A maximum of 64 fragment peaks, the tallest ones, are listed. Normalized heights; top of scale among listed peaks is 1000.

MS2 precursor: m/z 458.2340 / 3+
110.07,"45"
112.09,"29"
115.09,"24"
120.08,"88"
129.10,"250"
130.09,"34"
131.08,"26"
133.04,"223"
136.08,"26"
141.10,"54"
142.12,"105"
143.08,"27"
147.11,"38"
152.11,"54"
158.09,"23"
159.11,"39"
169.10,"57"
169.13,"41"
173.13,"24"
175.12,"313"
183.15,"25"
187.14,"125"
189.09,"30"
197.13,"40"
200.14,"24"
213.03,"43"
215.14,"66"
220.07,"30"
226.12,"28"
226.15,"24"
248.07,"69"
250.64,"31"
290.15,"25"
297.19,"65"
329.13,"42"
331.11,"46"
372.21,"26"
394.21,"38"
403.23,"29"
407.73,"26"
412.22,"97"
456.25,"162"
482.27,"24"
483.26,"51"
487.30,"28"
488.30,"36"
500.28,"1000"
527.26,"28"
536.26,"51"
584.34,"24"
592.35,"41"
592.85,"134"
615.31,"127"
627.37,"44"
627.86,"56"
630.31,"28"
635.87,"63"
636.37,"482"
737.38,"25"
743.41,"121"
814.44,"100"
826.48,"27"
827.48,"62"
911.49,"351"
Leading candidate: LTSC[+57.0215]PAKDPLDR - very high
Mods: carbamidomethylation on C4
Molecular formula: C57H97N17O20S
Calculated mass: 1371.6816 Da
Matched intensity: 63%
Precursor neutral mass: 1371.680 Da
Fragment matches:
500.28  y4
911.49  y8
175.12  y1
133.04  immonium C(cam)
456.25  y8^2
615.31  y5
187.14  a2
743.41  y6
814.44  y7
412.22  int PAKD
248.07  int SC[+57.0215]
215.14  b2
297.19  int PAK
169.10  int PA
141.10  int PA-CO
483.26  y4-NH3
536.26  y9^2
329.13  int C[+57.0215]PA
197.13  b2-H2O
250.64  y4^2
189.09  int TS
220.07  int SC[+57.0215]-CO
112.09  immonium R-NH3
403.23  y3
527.26  y9-H2O^2
630.31  y11^2
372.21  y6^2
407.73  y7^2
290.15  y2
482.27  y4-H2O
200.14  int AK
158.09  y1-NH3

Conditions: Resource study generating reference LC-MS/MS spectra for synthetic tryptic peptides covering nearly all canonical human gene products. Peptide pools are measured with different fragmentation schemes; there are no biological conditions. Conditions of this sample: run type: standard. Fragmentation technique: HCD. The peptides are synthetic standards.